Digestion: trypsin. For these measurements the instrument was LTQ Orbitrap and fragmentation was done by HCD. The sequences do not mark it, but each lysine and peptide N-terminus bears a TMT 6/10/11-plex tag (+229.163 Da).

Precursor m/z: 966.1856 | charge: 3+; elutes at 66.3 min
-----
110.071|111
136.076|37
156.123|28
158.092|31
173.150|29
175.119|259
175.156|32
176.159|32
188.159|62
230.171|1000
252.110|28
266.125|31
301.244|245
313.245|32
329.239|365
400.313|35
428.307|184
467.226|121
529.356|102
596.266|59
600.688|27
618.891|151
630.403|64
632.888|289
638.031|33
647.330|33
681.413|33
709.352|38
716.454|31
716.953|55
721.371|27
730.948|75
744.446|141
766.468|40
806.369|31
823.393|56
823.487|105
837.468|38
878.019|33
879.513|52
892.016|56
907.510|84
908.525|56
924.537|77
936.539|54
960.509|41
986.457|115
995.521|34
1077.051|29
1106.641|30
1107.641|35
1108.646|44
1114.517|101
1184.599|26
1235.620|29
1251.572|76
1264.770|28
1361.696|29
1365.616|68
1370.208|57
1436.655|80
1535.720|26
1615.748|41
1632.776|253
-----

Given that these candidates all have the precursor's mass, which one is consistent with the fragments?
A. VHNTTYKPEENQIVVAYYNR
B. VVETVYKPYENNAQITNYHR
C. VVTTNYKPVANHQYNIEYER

Choice C, VVTTNYKPVANHQYNIEYER. Matches (b and y ions) = 3 for A, 4 for B and 28 for C.

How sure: secure
Peak labels:
175.119 y1
467.226 y3
596.266 y4
709.352 y5
823.393 y6
986.457 y7
1114.517 y8
1251.572 y9
1365.616 y10
1436.655 y11
1535.720 y12
1632.776 y13
995.521 y14^2
1077.051 y15^2
1184.599 y17^2
329.239 b1
428.307 b2
529.356 b3
630.403 b4
744.446 b5
907.510 b6
1264.770 b7
632.888 b7^2
681.413 b8^2
730.948 b9^2
766.468 b10^2
823.487 b11^2
892.016 b12^2
158.092 y1-NH3
806.369 y6-NH3
1615.748 y13-NH3
301.244 a1
400.313 a2
716.454 a5
879.513 a6
960.509 p-NH3^3
252.110 internal NH
266.125 internal HQ
647.330 internal PVANHQ
110.071 imm H
136.076 imm Y
230.171 tag ion